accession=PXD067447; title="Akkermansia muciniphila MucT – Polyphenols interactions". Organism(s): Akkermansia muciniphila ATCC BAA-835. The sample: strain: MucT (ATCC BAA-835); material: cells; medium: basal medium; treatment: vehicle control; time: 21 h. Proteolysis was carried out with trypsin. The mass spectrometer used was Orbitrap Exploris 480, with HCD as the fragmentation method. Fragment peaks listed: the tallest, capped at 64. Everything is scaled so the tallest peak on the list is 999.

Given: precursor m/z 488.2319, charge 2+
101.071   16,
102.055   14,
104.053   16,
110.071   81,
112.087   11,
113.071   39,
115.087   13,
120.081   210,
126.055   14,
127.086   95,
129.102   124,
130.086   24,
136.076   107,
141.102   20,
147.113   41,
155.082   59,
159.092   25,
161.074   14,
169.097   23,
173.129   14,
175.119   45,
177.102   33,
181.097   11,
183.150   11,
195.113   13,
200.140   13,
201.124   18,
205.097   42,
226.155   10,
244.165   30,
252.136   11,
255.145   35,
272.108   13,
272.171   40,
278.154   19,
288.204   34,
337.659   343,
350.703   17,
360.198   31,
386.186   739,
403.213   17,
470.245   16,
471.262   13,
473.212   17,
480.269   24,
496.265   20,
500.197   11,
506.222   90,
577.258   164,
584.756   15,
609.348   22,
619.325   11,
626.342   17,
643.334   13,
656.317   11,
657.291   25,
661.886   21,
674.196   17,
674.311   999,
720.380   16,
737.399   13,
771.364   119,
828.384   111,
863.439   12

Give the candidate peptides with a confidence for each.
FGPPACMPR
Posterior probability: 0.99
Could also be: none

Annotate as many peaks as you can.
674.311	y6
386.186	y7++
337.659	y6++
120.081	immonium F
577.258	y5
771.364	y7
828.384	y8
127.086	int. GP-CO
506.222	y4
155.082	int. GP
175.119	y1
205.097	b2
272.171	y2
255.145	y2-NH3
177.102	a2
657.291	y6-NH3
169.097	int. PA
141.102	int. PA-CO
403.213	y3
470.245	b5
104.053	immonium M
195.113	int. PP
272.108	int. PAC
112.087	immonium R-NH3
252.136	int. GPP
500.197	int. PPACM

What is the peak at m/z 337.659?
mz=337.659; ion=y6++; description=the last 6 residues (PACMPR), charge 2+

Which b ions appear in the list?
b2 and b5.

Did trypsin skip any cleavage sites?
No.